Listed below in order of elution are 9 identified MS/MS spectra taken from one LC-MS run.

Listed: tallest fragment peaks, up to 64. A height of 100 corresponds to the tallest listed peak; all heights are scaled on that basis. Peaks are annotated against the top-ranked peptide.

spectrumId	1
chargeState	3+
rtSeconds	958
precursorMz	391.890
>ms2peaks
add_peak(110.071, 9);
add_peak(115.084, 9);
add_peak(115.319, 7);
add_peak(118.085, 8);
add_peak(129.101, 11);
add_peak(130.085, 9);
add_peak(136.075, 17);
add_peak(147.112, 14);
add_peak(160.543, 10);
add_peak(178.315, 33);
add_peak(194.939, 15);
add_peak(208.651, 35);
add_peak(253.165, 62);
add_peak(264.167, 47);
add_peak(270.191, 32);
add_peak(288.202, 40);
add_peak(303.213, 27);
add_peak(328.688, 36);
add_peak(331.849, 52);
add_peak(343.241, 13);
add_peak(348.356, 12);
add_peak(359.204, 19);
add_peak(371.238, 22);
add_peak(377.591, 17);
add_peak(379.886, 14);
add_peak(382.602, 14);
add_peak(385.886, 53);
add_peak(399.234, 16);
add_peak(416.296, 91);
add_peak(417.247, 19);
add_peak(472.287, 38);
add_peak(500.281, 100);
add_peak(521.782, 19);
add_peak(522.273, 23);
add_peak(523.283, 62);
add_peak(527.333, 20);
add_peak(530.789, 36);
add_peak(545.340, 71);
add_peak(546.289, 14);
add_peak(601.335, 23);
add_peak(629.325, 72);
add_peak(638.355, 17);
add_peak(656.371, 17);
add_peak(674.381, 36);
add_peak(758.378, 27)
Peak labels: 147.11 -> y1; 303.21 -> y2; 416.30 -> y3; 208.65 -> y3++; 545.34 -> y4; 674.38 -> y5; 530.79 -> y8++; 270.19 -> b2; 371.24 -> b3; 500.28 -> b4; 629.33 -> b5; 129.10 -> y1-H2O; 130.09 -> y1-NH3; 527.33 -> y4-H2O; 264.17 -> y4-H2O++; 656.37 -> y5-H2O; 328.69 -> y5-H2O++; 521.78 -> y8-H2O++; 522.27 -> y8-NH3++; 253.17 -> b2-NH3; 343.24 -> a3; 472.29 -> a4; 385.89 -> precursor-H2O+++; 399.23 -> internal ELR
Match: LRTEEELRK
Confidence in the match: 99%
Close rivals: n/a

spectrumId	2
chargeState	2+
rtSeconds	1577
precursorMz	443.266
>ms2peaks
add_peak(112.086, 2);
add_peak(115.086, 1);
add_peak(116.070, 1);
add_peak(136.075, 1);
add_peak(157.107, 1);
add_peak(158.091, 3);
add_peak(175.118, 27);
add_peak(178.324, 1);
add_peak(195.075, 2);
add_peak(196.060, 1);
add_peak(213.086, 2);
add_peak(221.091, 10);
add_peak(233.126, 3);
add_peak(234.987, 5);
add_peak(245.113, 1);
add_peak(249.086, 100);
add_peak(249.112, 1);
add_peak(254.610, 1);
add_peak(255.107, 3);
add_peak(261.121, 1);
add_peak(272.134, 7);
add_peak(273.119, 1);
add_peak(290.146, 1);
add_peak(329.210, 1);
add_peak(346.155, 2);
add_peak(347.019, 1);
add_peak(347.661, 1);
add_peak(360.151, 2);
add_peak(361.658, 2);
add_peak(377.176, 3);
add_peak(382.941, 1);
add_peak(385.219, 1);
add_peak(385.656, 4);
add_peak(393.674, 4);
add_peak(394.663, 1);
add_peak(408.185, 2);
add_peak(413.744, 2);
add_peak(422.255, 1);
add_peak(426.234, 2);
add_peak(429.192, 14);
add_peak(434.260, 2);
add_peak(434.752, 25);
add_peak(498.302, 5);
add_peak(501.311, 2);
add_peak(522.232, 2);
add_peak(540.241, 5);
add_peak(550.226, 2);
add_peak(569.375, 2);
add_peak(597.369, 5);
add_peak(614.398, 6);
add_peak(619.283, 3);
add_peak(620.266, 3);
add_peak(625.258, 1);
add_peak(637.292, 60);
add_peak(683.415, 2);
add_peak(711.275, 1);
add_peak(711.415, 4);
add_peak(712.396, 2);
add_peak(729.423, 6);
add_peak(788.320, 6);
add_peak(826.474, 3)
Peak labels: 175.12 -> y1; 501.31 -> y4; 614.40 -> y5; 729.42 -> y6; 272.13 -> b2; 385.22 -> b3; 498.30 -> b4; 597.37 -> b5; 711.42 -> b6; 157.11 -> y1-H2O; 158.09 -> y1-NH3; 712.40 -> y6-NH3; 255.11 -> b2-NH3; 569.38 -> a5; 683.42 -> a6; 434.26 -> precursor-H2O++; 434.75 -> precursor-NH3++; 112.09 -> R-NH3 immonium
Match: RDLLVNR
Confidence in the match: 99%
Close rivals: n/a

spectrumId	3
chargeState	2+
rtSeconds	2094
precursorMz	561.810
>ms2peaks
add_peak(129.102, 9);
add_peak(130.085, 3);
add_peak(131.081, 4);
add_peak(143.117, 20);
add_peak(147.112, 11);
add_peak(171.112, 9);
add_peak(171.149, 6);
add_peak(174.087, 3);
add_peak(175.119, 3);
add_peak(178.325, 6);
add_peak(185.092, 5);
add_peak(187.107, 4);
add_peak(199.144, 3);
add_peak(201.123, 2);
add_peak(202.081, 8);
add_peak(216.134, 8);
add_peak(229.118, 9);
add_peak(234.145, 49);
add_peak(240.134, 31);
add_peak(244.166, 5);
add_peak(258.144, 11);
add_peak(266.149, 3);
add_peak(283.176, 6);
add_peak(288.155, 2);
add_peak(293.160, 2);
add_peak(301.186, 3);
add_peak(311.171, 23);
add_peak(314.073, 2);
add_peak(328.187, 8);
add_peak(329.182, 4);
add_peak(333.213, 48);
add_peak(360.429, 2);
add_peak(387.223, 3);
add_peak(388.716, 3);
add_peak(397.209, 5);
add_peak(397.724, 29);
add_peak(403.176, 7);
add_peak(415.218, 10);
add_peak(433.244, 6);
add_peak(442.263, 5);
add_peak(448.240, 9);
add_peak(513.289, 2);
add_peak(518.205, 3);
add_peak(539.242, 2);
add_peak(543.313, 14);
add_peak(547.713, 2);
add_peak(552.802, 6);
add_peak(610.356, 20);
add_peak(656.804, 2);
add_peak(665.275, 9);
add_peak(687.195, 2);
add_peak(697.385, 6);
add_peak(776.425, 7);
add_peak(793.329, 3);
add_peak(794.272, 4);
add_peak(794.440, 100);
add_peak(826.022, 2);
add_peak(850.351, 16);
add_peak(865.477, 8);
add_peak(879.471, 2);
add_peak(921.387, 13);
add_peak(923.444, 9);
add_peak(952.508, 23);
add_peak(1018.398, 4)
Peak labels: 147.11 -> y1; 244.17 -> y2; 442.26 -> y4; 610.36 -> y6; 697.39 -> y7; 794.44 -> y8; 397.72 -> y8++; 865.48 -> y9; 433.24 -> y9++; 952.51 -> y10; 171.11 -> b2; 258.14 -> b3; 329.18 -> b4; 129.10 -> y1-H2O; 130.09 -> y1-NH3; 328.19 -> y3-NH3; 776.43 -> y8-H2O; 388.72 -> y8-H2O++; 240.13 -> b3-H2O; 311.17 -> b4-H2O; 143.12 -> a2; 301.19 -> a4; 552.80 -> precursor-H2O++; 185.09 -> internal PS; 201.12 -> internal LS; 266.15 -> internal PAP
Match: GLSAPSPAPTPK
Confidence in the match: 99%
Close rivals: n/a

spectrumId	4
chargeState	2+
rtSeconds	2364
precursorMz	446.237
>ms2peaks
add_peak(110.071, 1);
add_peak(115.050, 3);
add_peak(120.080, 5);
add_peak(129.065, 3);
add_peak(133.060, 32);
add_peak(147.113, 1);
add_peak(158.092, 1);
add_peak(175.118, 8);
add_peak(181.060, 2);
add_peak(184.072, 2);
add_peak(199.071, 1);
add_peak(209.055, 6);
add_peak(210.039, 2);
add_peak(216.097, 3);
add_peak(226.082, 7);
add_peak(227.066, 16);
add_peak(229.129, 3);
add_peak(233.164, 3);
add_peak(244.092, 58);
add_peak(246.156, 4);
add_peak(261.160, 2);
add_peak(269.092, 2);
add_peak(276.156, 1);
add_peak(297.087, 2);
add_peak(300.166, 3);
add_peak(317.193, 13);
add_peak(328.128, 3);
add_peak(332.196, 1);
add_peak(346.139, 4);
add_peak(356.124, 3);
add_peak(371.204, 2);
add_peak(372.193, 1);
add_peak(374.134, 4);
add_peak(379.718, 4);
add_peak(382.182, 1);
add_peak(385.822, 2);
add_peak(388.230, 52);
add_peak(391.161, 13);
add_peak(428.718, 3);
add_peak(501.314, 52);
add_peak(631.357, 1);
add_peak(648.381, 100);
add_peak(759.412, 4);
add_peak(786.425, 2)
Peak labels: 175.12 -> y1; 246.16 -> y2; 317.19 -> y3; 388.23 -> y4; 501.31 -> y5; 648.38 -> y6; 244.09 -> b2; 391.16 -> b3; 158.09 -> y1-NH3; 229.13 -> y2-NH3; 300.17 -> y3-NH3; 371.20 -> y4-NH3; 631.36 -> y6-NH3; 759.41 -> y7-NH3; 226.08 -> b2-H2O; 227.07 -> b2-NH3; 374.13 -> b3-NH3; 216.10 -> a2; 233.16 -> internal FL-CO; 261.16 -> internal FL; 332.20 -> internal FLA; 120.08 -> F immonium
Match: DQFLAAAR
Confidence in the match: 99%
Close rivals: n/a

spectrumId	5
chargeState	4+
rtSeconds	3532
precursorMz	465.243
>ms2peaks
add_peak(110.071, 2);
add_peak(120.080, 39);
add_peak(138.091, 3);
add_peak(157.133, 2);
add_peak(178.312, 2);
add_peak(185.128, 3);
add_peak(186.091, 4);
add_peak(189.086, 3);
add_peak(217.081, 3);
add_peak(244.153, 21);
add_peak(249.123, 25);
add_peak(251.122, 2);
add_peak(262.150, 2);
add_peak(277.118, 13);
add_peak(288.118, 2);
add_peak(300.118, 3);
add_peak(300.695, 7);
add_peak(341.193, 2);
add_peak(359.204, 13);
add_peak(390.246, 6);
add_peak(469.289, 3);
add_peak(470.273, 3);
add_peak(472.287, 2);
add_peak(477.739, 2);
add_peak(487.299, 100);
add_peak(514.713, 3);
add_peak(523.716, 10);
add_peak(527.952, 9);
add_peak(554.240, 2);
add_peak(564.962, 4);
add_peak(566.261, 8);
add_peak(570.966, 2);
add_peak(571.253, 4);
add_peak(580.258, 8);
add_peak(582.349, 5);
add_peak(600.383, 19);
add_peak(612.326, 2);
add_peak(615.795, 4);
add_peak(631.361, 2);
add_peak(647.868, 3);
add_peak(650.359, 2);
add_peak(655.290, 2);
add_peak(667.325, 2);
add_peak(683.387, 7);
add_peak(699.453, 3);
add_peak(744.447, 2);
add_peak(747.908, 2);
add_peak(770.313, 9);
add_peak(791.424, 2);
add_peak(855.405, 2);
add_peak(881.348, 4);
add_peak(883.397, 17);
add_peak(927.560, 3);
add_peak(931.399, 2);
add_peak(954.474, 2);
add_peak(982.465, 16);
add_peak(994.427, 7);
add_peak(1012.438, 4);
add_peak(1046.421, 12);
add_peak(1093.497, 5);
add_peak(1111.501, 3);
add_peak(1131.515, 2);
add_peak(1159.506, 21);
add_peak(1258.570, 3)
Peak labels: 390.25 -> y3; 487.30 -> y4; 244.15 -> y4++; 600.38 -> y5; 300.70 -> y5++; 699.45 -> y6; 927.56 -> y8; 582.35 -> y10++; 647.87 -> y11++; 683.39 -> y12++; 747.91 -> y13++; 791.42 -> y14++; 527.95 -> y14+++; 570.97 -> y15+++; 277.12 -> b2; 931.40 -> b8; 1046.42 -> b9; 523.72 -> b9++; 1159.51 -> b10; 580.26 -> b10++; 1258.57 -> b11; 469.29 -> y4-H2O; 470.27 -> y4-NH3; 514.71 -> b9-H2O++; 571.25 -> b10-H2O++; 249.12 -> a2; 1131.52 -> a10; 189.09 -> internal ES-CO; 217.08 -> internal ES; 288.12 -> internal SEA; 341.19 -> internal PSR; 110.07 -> H immonium; 120.08 -> F immonium
Match: FESEAMHVDLVLPSRK
Confidence in the match: 99%
Close rivals: n/a

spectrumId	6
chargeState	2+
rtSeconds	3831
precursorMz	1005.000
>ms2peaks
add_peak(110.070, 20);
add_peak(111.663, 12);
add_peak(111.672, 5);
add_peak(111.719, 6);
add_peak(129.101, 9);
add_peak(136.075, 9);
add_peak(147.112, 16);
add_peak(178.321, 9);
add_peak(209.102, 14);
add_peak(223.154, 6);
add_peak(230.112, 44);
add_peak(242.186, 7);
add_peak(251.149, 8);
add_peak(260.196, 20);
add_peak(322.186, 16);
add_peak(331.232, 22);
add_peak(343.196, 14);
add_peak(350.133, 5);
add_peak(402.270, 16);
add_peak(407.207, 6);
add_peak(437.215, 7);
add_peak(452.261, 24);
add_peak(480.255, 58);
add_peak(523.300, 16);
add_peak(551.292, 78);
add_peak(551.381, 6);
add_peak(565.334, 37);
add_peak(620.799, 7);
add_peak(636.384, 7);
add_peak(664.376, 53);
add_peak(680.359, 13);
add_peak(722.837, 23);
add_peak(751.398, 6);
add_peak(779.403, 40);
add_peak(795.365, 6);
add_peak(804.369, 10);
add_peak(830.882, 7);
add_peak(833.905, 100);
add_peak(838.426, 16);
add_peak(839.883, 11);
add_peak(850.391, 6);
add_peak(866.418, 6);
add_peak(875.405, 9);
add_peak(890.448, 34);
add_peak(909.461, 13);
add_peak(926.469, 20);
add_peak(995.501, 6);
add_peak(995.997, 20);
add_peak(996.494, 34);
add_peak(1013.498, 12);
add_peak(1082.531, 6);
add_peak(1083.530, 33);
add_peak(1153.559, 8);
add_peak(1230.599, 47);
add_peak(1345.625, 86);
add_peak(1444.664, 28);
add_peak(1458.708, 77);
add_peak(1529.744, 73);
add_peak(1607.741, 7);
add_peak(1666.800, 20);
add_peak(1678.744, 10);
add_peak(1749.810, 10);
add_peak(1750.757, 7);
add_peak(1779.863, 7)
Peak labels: 147.11 -> y1; 260.20 -> y2; 331.23 -> y3; 402.27 -> y4; 565.33 -> y5; 680.36 -> y6; 751.40 -> y7; 838.43 -> y8; 909.46 -> y9; 996.49 -> y10; 1083.53 -> y11; 1230.60 -> y12; 1345.63 -> y13; 1458.71 -> y14; 1529.74 -> y15; 1666.80 -> y16; 833.91 -> y16++; 890.45 -> y17++; 230.11 -> b2; 343.20 -> b3; 480.26 -> b4; 551.29 -> b5; 664.38 -> b6; 779.40 -> b7; 926.47 -> b8; 1013.50 -> b9; 1444.66 -> b14; 722.84 -> b14++; 1607.74 -> b15; 804.37 -> b15++; 839.88 -> b16++; 1749.81 -> b17; 875.41 -> b17++; 129.10 -> y1-H2O; 242.19 -> y2-H2O; 995.50 -> b9-H2O; 1082.53 -> b10-H2O; 1153.56 -> b11-H2O; 620.80 -> b12-H2O++; 795.37 -> b15-H2O++; 830.88 -> b16-H2O++; 452.26 -> a4; 523.30 -> a5; 636.38 -> a6; 996.00 -> precursor-H2O++; 209.10 -> internal HA; 223.15 -> internal IH-CO; 251.15 -> internal IH; 322.19 -> internal IHA; 350.13 -> internal DFS; 437.22 -> internal HAID; 110.07 -> H immonium; 136.08 -> Y immonium
Match: TQIHAIDFSSASADYAALK
Confidence in the match: 99%
Close rivals: n/a

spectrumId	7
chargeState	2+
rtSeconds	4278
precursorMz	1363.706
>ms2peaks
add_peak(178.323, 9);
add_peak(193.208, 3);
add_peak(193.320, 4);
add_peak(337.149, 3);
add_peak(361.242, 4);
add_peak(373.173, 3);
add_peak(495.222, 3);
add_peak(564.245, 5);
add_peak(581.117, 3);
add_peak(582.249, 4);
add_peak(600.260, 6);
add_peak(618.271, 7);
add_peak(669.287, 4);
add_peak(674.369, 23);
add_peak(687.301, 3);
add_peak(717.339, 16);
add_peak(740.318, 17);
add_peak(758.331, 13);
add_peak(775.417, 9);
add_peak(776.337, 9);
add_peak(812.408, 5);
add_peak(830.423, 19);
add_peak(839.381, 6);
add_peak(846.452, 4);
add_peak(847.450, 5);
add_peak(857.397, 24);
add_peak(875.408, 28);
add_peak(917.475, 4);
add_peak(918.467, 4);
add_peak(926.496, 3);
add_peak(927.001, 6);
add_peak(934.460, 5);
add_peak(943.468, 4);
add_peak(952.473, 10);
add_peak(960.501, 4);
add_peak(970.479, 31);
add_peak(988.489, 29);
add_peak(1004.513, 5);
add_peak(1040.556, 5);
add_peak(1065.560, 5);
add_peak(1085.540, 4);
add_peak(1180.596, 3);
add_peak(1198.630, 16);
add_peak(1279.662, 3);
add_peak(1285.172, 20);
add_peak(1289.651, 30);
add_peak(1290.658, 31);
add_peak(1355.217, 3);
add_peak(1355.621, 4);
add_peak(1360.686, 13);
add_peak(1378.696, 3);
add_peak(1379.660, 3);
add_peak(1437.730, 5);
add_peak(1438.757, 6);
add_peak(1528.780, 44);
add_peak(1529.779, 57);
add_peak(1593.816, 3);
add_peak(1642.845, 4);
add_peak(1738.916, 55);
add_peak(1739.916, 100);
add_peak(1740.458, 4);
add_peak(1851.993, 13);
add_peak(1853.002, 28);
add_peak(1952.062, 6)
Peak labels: 361.24 -> y3; 674.37 -> y6; 775.42 -> y7; 846.45 -> y8; 1004.51 -> y10; 1289.65 -> y13; 1360.69 -> y14; 1528.78 -> y16; 1738.92 -> y18; 1851.99 -> y19; 926.50 -> y19++; 618.27 -> b7; 776.34 -> b9; 875.41 -> b10; 988.49 -> b11; 1085.54 -> b12; 1198.63 -> b13; 600.26 -> b7-H2O; 758.33 -> b9-H2O; 857.40 -> b10-H2O; 970.48 -> b11-H2O; 960.50 -> a11; 373.17 -> internal PSTS; 927.00 -> y19++ iso1; 1290.66 -> y13 iso1; 1529.78 -> y16 iso1; 1739.92 -> y18 iso1; 1853.00 -> y19 iso1
Match: SAPSTSSSAVLPLPAAPSTSAATPTDTLK
Confidence in the match: 90%
Close rivals: n/a

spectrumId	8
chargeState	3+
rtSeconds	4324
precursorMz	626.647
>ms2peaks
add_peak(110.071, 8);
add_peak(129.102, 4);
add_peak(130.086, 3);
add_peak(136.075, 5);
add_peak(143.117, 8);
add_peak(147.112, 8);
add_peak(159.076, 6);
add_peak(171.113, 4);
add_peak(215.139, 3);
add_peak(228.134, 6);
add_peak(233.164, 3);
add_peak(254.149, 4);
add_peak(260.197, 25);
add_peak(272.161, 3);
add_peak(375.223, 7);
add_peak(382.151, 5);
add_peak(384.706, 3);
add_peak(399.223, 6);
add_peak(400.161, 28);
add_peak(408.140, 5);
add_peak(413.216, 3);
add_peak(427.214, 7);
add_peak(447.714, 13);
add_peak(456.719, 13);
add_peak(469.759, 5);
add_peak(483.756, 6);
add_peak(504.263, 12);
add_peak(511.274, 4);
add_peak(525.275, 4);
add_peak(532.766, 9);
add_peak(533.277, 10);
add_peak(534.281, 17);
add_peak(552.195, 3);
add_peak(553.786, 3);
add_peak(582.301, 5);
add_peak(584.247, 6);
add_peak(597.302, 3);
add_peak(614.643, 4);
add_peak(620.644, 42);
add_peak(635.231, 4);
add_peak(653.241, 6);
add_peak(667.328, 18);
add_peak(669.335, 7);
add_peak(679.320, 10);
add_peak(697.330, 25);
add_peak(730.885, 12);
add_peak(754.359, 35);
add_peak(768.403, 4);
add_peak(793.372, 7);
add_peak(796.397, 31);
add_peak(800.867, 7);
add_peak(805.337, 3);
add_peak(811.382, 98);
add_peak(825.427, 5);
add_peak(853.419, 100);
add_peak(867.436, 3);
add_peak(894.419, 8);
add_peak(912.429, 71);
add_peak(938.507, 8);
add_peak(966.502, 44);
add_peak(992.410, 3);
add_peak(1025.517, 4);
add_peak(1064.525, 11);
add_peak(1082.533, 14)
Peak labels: 147.11 -> y1; 260.20 -> y2; 375.22 -> y3; 504.26 -> y4; 667.33 -> y5; 754.36 -> y6; 811.38 -> y7; 912.43 -> y8; 456.72 -> y8++; 1025.52 -> y9; 1082.53 -> y10; 400.16 -> b3; 584.25 -> b5; 697.33 -> b6; 796.40 -> b7; 853.42 -> b8; 427.21 -> b8++; 966.50 -> b9; 483.76 -> b9++; 534.28 -> b10++; 129.10 -> y1-H2O; 130.09 -> y1-NH3; 793.37 -> y7-H2O; 894.42 -> y8-H2O; 447.71 -> y8-H2O++; 1064.53 -> y10-H2O; 532.77 -> y10-H2O++; 582.30 -> y11-H2O++; 730.89 -> y14-H2O++; 382.15 -> b3-H2O; 679.32 -> b6-H2O; 525.28 -> b10-H2O++; 553.79 -> b11-H2O++; 597.30 -> b12-H2O++; 800.87 -> b15-H2O++; 669.34 -> a6; 768.40 -> a7; 825.43 -> a8; 938.51 -> a9; 620.64 -> precursor-H2O+++; 143.12 -> internal GL-CO; 159.08 -> internal TG; 171.11 -> internal GL; 215.14 -> internal LT; 254.15 -> internal GLT-H2O; 272.16 -> internal GLT; 408.14 -> internal YED; 110.07 -> H immonium; 136.08 -> Y immonium
Match: DFHPSLVGLTGSYEDIK
Confidence in the match: 99%
Close rivals: n/a

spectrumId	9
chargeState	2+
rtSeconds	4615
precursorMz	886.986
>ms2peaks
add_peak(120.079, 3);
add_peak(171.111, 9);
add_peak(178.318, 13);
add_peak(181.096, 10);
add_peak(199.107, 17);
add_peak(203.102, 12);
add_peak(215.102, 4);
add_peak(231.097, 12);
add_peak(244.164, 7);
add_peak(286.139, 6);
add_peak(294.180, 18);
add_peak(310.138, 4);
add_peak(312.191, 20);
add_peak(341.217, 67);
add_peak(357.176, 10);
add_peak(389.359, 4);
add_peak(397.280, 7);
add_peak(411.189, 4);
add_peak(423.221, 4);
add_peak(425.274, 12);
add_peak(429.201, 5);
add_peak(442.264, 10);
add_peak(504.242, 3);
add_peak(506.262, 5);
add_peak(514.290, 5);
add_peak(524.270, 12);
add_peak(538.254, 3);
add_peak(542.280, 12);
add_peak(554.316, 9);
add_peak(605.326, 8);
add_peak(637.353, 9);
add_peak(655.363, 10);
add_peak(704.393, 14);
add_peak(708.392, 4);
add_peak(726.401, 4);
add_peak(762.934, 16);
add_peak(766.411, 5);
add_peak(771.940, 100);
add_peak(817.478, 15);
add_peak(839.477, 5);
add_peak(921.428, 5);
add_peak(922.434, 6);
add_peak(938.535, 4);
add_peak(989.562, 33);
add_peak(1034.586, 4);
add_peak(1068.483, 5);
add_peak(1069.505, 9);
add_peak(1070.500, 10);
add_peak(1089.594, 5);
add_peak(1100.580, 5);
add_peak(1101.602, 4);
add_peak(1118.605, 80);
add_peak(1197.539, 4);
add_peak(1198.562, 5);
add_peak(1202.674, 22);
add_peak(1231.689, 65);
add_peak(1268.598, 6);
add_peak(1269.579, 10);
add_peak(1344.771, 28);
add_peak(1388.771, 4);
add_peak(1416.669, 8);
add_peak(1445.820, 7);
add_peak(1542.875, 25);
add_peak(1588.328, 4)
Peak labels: 244.16 -> y2; 341.22 -> y3; 442.26 -> y4; 605.33 -> y5; 704.39 -> y6; 817.48 -> y7; 989.56 -> y9; 1118.61 -> y10; 1231.69 -> y11; 1344.77 -> y12; 1445.82 -> y13; 1542.88 -> y14; 771.94 -> y14++; 231.10 -> b2; 429.20 -> b4; 542.28 -> b5; 655.36 -> b6; 762.93 -> y14-H2O++; 310.14 -> b3-H2O; 411.19 -> b4-H2O; 524.27 -> b5-H2O; 637.35 -> b6-H2O; 203.10 -> a2; 171.11 -> internal PT-CO; 181.10 -> internal PT-H2O; 199.11 -> internal PT; 294.18 -> internal PTL-H2O; 312.19 -> internal PTL; 425.27 -> internal PTLI; 554.32 -> internal PTLIE
Match: TEPTLIETAIVYTPPK
Confidence in the match: 99%
Close rivals: n/a

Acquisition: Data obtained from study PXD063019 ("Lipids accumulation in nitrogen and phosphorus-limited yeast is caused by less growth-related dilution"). Organisms in this study: Yarrowia lipolytica and Rhodotorula toruloides. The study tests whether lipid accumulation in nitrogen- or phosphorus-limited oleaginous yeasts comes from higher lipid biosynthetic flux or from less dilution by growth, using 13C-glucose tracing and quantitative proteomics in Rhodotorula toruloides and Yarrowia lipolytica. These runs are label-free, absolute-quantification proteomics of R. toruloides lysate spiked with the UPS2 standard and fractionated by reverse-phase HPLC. Sample conditions: strain: IFO0880; material: cells; method: label-free data-dependent acquisition, Orbitrap Fusion Lumos. The protease used was trypsin. Fragmentation was carried out by HCD.